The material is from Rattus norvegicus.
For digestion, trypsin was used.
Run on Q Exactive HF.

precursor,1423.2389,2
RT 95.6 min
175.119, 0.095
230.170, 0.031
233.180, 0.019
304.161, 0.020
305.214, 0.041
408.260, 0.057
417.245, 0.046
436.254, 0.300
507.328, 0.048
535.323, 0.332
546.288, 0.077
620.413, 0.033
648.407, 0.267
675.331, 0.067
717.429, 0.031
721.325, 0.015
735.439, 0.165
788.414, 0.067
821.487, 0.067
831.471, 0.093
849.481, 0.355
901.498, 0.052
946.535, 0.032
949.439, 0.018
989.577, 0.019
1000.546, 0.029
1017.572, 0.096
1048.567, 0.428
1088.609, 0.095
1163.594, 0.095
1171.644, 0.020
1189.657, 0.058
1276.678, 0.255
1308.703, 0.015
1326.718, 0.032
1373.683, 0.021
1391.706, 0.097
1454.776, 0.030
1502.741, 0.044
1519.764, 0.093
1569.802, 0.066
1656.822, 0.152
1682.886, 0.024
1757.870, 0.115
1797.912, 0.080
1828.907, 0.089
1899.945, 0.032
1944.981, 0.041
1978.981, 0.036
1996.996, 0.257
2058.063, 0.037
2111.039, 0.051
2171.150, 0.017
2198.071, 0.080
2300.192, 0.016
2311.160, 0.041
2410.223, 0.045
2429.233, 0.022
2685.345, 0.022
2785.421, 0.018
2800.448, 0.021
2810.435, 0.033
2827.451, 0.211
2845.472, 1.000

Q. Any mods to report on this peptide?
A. Yes, as follows: a TMTpro tag on the N-terminus.

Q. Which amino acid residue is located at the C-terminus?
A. That is arginine (R).

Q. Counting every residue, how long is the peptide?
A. It has 22 residues.

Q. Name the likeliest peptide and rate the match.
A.
- (tmtpro)-MVISNPAATHQDIDFLIEEIER: very high, 99%

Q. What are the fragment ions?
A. [(175.119, "y1"), (304.161, "y2"), (305.214, "whole tag"), (408.260, "a1"), (417.245, "y3"), (436.254, "b1"), (507.328, "a2"), (535.323, "b2"), (546.288, "y4"), (620.413, "a3"), (648.407, "b3"), (675.331, "y5"), (717.429, "b4-18"), (735.439, "b4"), (788.414, "y6"), (821.487, "a5"), (831.471, "b5-18"), (849.481, "b5"), (901.498, "y7"), (946.535, "b6"), (989.577, "a7"), (1000.546, "b7-17"), (1017.572, "b7"), (1048.567, "y8"), (1088.609, "b8"), (1163.594, "y9"), (1171.644, "b9-18"), (1189.657, "b9"), (1276.678, "y10"), (1308.703, "b10-18"), (1326.718, "b10"), (1373.683, "y11-18"), (1391.706, "y11"), (1454.776, "b11"), (1502.741, "y12-17"), (1519.764, "y12"), (1569.802, "b12"), (1656.822, "y13"), (1682.886, "b13"), (1757.870, "y14"), (1797.912, "b14"), (1828.907, "y15"), (1899.945, "y16"), (1944.981, "b15"), (1978.981, "y17-18"), (1996.996, "y17"), (2058.063, "b16"), (2111.039, "y18"), (2171.150, "b17"), (2198.071, "y19"), (2300.192, "b18"), (2311.160, "y20"), (2410.223, "y21"), (2429.233, "b19"), (2845.472, "parent")]

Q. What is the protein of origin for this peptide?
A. Glutamate decarboxylase 2 (Gad2, Q05683), residues 559 to 580.